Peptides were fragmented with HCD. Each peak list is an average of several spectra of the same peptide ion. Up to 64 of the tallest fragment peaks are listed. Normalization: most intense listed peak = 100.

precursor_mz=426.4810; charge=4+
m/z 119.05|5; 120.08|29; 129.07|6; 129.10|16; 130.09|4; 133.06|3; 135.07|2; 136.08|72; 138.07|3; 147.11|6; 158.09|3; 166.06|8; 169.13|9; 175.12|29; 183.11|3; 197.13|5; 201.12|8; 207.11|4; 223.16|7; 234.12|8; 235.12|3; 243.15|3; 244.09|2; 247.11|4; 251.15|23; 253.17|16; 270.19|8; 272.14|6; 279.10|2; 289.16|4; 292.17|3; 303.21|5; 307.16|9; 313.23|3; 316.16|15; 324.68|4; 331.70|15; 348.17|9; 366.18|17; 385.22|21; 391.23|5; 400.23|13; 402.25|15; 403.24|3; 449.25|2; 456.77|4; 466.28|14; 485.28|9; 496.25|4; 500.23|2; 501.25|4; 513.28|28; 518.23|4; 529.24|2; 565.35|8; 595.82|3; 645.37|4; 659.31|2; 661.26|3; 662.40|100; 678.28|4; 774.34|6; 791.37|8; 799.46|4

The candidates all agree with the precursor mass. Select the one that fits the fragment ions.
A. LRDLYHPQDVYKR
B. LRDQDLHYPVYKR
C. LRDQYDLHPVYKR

Candidate C: LRDQYDLHPVYKR.

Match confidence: confident, 99%
Labelled peaks:
y1	175.12
y2	303.21
y3	466.28
y4	565.35
y5	662.40
y5^2	331.70
y6	799.46
y6^2	400.23
y7^2	456.77
y9^2	595.82
b2	270.19
b3	385.22
b4	513.28
b6	791.37
y1-NH3	158.09
y3-NH3	449.25
y5-NH3	645.37
b2-NH3	253.17
b4-NH3	496.25
b5-NH3	659.31
b6-NH3	774.34
a4	485.28
int. PV-CO	169.13
int. PV	197.13
int. LH-CO	223.16
int. HP	235.12
int. DQ	244.09
int. LH	251.15
int. RD	272.14
int. YD	279.10
int. YK	292.17
int. DLH	366.18
int. VYK	391.23
int. YDLH	529.24
imm. Y	136.08